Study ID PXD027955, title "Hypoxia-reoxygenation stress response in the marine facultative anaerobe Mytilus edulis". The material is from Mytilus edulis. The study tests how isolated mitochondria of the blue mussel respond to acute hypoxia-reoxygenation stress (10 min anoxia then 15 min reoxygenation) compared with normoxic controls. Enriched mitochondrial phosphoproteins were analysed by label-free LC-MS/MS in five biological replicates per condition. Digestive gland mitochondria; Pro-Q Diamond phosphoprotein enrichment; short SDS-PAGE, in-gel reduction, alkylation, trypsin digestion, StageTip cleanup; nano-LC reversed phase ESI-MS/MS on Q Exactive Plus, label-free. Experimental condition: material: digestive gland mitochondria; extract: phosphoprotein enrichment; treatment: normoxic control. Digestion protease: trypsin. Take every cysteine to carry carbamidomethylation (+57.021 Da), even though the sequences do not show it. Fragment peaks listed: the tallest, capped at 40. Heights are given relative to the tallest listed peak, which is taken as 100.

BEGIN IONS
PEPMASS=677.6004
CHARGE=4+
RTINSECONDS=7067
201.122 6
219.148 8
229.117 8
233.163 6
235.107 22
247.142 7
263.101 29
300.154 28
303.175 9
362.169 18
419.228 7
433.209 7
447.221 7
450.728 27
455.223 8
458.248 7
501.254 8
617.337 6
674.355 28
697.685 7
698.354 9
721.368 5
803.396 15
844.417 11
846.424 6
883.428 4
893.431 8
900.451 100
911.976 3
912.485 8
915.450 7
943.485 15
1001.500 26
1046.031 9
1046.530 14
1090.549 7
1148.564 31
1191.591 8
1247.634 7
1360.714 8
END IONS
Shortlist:
  ALDFVAPGN[+0.9840]GKFELVFTPEGGKEQR, probability 0.80
Annotated peaks: 303.175 y2+ +QR, 674.355 y6+, 803.396 y7+ +E, 900.451 y8+ +P, 450.728 y8++, 1001.500 y9+ +T, 501.254 y9++, 1148.564 y10+ +F, 1247.634 y11+ +V, 1360.714 y12+ +L, 697.685 y19+++, 721.368 y20+++ +A, 300.154 b3+ +ALD, 447.221 b4+ +F, 1046.031 b20++, 883.428 y8-NH3+, 419.228 a4+, 201.122 int. LD-CO, 219.148 int. FV-CO, 229.117 int. LD, 235.107 int. DF-CO, 247.142 int. FV, 263.101 int. DF, 362.169 int. DFV, 433.209 int. DFVA, 455.223 int. PGN[+0.9840]GK, 1046.530 b20++ iso1